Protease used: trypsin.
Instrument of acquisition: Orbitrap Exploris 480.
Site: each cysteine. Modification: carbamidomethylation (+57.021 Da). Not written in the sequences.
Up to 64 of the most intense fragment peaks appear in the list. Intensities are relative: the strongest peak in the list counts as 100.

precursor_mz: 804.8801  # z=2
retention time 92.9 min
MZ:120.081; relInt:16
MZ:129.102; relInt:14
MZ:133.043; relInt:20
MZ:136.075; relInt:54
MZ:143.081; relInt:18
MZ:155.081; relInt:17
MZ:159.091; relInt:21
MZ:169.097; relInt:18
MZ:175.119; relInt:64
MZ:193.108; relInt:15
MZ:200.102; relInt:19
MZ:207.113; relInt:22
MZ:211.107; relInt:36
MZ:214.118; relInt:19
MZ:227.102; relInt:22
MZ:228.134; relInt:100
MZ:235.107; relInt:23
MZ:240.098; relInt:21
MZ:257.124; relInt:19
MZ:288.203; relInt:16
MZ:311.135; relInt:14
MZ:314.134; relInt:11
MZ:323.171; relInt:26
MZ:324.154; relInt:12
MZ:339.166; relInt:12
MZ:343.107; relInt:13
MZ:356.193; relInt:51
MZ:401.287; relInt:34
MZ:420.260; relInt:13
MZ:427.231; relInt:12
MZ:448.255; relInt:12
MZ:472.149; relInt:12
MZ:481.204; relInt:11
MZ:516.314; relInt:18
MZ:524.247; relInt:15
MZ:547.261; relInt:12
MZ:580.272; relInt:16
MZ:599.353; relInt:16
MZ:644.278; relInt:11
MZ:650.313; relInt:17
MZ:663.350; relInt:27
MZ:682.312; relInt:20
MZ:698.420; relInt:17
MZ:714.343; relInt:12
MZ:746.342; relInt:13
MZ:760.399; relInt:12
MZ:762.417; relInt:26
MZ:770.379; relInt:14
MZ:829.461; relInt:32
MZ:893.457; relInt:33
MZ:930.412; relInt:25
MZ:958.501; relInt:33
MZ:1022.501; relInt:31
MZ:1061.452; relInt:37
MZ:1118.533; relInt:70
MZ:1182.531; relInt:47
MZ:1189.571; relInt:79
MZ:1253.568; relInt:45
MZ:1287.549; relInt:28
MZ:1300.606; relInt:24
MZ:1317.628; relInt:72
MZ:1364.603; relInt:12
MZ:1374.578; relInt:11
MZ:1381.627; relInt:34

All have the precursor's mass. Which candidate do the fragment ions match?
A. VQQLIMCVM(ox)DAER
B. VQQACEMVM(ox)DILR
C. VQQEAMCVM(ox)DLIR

B
b and y ions matched in the spectrum: 5 for A, 14 for B and 10 for C.

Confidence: firm, 99%
Annotation:
- y1, 175.119
- y2, 288.203
- y3, 401.287
- y4, 516.314
- y5, 663.350
- y6, 762.417
- y7, 893.457
- y8, 1022.501
- y9, 1182.531
- y10, 1253.568
- y11, 1381.627
- b2, 228.134
- b3, 356.193
- b4, 427.231
- y5-CH4SO, 599.353
- y6-CH4SO, 698.420
- y7-CH4SO, 829.461
- y8-CH4SO, 958.501
- y9-CH4SO, 1118.533
- y10-CH4SO, 1189.571
- y11-CH4SO, 1317.628
- y11-NH3, 1364.603
- y11-H2O++, 682.312
- y12-H2O++, 746.342
- b2-NH3, 211.107
- b3-NH3, 339.166
- imm. C(cam), 133.043